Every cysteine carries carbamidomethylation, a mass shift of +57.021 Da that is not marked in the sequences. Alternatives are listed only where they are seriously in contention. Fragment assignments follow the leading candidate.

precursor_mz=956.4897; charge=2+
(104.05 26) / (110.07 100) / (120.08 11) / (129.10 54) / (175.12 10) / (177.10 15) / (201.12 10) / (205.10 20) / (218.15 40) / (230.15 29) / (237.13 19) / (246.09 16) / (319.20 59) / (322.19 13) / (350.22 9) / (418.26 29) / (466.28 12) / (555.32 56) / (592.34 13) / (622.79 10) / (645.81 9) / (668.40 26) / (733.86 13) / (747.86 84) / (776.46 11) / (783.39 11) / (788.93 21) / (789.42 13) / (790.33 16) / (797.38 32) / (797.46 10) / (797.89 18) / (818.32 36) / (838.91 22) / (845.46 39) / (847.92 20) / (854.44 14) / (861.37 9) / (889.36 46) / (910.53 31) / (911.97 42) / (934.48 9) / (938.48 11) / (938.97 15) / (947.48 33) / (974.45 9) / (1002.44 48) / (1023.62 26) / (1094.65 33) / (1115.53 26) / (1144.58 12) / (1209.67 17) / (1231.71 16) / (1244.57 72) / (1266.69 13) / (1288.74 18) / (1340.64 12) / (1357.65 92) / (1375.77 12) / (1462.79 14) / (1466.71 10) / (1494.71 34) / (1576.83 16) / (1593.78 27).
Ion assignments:
218.15  y2 +KA
319.20  y3 +T
418.26  y4 +V
555.32  y5 +H
668.40  y6 +I
910.53  y8 +LE
1023.62  y9 +I
1094.65  y10 +A
1231.71  y11 +H
1288.74  y12 +G
1375.77  y13 +S
1462.79  y14 +S
1576.83  y15 +N
788.93  y15 2+
854.44  y16 2+ +M
205.10  b2 +GF
818.32  b8
889.36  b9 +A
1002.44  b10 +I
1115.53  b11 +L
1244.57  b12 +E
622.79  b12 2+
1357.65  b13 +I
1494.71  b14 +H
747.86  b14 2+
1593.78  b15 +V
847.92  b16 2+ +T
911.97  b17 2+ +K
201.12  y2-NH3
1340.64  b13-NH3
838.91  b16-H2O 2+
177.10  a2
790.33  a8
861.37  a9
974.45  a10
1466.71  a14
947.48  p-H2O 2+
230.15  internal-TK
237.13  internal-HV
246.09  internal-MN
322.19  internal-HAI
350.22  internal-IHV
466.28  internal-HVTK
104.05  immonium M
110.07  immonium H
120.08  immonium F
Putative IDs:
  GFMNSSGHAILEIHVTKA: 99%
Elemental formula: C84H134N24O25S
Monoisotopic mass: 1910.9673 Da
Share of listed intensity explained: 81%
Bonds covered: 16 of 17
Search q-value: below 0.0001
Measured neutral mass: 1910.965 Da

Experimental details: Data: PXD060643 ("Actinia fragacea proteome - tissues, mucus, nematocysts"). Biological source: Actinia fragacea. Protein digestion was performed with trypsin. The instrument used was Q Exactive HF.